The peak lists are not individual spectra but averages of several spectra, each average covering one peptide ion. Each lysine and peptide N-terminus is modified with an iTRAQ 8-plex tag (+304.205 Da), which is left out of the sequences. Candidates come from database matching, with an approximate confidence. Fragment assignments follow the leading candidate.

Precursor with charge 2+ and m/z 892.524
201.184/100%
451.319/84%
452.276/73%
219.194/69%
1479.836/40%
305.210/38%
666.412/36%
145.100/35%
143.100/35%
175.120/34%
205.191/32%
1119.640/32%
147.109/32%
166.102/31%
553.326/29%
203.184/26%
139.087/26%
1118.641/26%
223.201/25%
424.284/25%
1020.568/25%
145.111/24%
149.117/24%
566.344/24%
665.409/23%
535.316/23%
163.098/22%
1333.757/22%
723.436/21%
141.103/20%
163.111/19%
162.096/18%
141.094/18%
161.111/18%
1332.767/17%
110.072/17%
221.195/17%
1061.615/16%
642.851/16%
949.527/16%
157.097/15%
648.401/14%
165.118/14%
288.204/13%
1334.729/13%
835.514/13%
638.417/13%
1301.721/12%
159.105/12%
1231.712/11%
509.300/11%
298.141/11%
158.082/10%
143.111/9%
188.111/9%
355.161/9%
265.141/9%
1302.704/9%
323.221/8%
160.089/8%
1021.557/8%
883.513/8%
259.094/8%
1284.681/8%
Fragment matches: {"451.319": "y1", "452.276": "b1", "305.210": "cleaved tag", "666.412": "b3", "1119.640": "b8", "553.326": "b2", "1118.641": "y8", "424.284": "a1", "1020.568": "b7", "566.344": "y2", "665.409": "y3", "535.316": "b2-H2O", "1333.757": "y10 M+1", "723.436": "b4", "1332.767": "y10", "1061.615": "y7", "949.527": "b6", "648.401": "b3-H2O", "835.514": "y5", "638.417": "a3", "1231.712": "y9", "298.141": "PEA internal", "355.161": "GPEA internal", "1021.557": "b7 M+1", "883.513": "precursor-H2O^2"}
Peptide matches:
  FTLGPEAVVDK	99%
Mods: only the fixed ones
Molecular formula: C68[13C]14H134N18[15N]2O23
Theoretical neutral mass: 1783.0341 Da
Residues whose order the peaks leave open: P5-E6

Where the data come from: Sample origin: Escherichia coli. MS2 fragmentation method: HCD.